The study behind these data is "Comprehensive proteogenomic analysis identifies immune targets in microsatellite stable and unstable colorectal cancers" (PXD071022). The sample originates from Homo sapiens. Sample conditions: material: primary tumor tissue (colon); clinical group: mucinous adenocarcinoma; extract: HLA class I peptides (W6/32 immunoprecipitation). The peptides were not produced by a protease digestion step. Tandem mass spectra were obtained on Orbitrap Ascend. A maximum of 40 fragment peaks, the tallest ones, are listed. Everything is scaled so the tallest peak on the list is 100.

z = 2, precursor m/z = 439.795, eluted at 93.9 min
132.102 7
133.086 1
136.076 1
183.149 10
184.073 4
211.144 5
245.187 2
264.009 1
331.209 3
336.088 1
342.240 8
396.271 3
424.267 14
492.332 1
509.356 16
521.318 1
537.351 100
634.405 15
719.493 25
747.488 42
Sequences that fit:
  RPAVLPLL 70%
  PGRLLPLL 20%
  PVRALPLL 10%
The fragments do not clearly separate these candidates.
Observed mass: 877.575 Da
Assigned peaks (best match): 537.35 b5; 747.49 b7; 719.49 a7; 509.36 a5; 634.41 b6; 424.27 b4; 183.15 internal LP-CO; 342.24 y3; 132.10 y1; 211.14 internal LP; 396.27 a4; 245.19 y2